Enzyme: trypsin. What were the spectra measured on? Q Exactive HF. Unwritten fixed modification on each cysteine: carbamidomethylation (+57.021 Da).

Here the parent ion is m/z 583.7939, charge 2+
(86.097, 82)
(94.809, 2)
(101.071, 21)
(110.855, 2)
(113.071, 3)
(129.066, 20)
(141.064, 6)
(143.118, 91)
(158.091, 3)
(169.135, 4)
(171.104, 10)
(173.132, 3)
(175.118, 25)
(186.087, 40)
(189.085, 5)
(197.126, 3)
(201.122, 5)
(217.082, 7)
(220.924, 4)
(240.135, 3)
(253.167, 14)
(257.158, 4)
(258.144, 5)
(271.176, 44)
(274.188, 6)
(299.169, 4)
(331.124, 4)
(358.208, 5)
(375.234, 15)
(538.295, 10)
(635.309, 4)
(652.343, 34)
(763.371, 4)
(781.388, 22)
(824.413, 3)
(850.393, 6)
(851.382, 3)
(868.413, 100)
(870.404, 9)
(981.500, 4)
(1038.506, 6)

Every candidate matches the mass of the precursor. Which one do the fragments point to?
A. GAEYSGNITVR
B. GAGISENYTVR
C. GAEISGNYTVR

B: GAGISENYTVR. Matches among the b and y ions: 5 for A, 12 for B and 7 for C.

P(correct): 99%
Fragment ions:
868.41 y7
86.10 immonium L/I
271.18 a4
186.09 b3
652.34 y5
175.12 y1
781.39 y6
101.07 a2
129.07 b2
375.23 y3
538.30 y4
217.08 SE internal
274.19 y2
1038.51 y9
850.39 y7-18
358.21 y3-17
189.09 SE-28 internal
201.12 IS internal
258.14 GIS internal
331.12 SEN internal
299.17 b4
257.16 y2-17
763.37 y6-18
981.50 y8
635.31 y5-17
158.09 a3
851.38 y7-17
240.14 GIS-18 internal